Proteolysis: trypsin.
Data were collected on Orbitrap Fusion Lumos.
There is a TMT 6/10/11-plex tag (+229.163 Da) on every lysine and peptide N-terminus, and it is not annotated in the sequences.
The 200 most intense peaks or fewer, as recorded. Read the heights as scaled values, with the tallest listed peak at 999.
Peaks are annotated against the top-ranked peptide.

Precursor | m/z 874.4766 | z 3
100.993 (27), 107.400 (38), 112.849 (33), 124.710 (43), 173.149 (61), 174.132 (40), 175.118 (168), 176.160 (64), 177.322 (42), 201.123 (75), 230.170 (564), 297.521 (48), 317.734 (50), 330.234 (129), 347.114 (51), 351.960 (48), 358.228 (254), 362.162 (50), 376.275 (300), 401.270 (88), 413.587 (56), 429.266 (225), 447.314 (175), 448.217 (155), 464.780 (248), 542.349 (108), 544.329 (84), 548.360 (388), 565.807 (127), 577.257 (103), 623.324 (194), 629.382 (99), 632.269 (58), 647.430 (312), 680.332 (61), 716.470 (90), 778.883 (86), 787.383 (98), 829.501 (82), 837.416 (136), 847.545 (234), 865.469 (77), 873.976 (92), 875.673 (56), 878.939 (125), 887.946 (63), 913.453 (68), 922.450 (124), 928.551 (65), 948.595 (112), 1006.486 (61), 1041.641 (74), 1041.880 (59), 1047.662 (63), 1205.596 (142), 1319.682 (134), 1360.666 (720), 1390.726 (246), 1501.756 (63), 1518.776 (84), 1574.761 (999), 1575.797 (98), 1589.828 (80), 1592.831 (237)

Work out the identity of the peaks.
376.28: y1
447.31: y2
548.36: y3
647.43: y4
847.55: y6
948.60: y7
1047.66: y8
716.47: b2
928.55: b4
464.78: b4++
565.81: b6++
623.32: b7++
1360.67: b8
1574.76: b10
837.42: b11++
887.95: b12++
778.88: b10-H2O++
878.94: b12-H2O++
922.45: b13-H2O++
201.12: internal VT
230.17: whole tag

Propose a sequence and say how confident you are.
EKPDSDDDVDVTSLVTAK [99%]

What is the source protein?
Leucine zipper protein 1 (A0A8C0RAE8), residues 657 to 674; the same sequence is also encoded elsewhere (other genes: 2).

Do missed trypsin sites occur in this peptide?
Missed cleavages: none.

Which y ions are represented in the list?
y1, y2, y3, y4, y6, y7 and y8.